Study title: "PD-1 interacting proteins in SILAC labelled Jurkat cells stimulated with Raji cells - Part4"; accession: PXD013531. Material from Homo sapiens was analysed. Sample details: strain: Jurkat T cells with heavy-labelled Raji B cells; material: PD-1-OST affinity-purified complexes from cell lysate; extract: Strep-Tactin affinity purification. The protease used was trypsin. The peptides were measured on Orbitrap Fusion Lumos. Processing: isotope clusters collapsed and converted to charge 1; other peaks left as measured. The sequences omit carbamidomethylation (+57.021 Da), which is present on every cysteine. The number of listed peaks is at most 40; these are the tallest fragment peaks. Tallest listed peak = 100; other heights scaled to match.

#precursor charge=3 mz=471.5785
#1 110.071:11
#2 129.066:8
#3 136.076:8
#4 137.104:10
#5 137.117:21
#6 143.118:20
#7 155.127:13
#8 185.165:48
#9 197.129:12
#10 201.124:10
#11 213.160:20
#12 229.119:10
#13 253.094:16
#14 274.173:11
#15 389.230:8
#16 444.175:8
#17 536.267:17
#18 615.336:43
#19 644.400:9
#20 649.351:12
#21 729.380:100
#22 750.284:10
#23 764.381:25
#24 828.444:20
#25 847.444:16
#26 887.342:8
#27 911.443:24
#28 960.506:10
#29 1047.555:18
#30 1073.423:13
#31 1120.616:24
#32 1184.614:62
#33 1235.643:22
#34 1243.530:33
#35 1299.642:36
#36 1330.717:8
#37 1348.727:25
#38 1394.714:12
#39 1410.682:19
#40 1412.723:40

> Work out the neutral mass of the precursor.
Taking the proton mass 1.00728 off the m/z and then multiplying by 3 gives 1411.714 Da.

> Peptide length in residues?
Number of residues: 11.

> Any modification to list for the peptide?
Yes, it bears a heavy SILAC label on K4, oxidation on M8 and a heavy SILAC label on K11.

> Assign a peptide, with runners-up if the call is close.
LDHK(+8)FDLM(ox)YAK(+8)
Confidence in the match: confident, 99%

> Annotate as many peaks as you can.
155.13 = y1 | 389.23 = y3 | 536.27 = y4 | 911.44 = y7 | 1047.56 = y8 | 1184.61 = y9 | 1299.64 = y10 | 229.12 = b2 | 649.35 = b5 | 764.38 = b6 | 137.12 = y1-H2O | 847.44 = y7-CH4SO | 1120.62 = y9-CH4SO | 1235.64 = y10-CH4SO | 960.51 = b8-CH4SO | 201.12 = a2 | 1412.72 = p | 110.07 = immonium H | 136.08 = immonium Y

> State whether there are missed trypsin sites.
None were missed.

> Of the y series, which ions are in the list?
y1, y3, y4, y7, y8, y9 and y10.

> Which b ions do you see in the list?
b2, b5 and b6.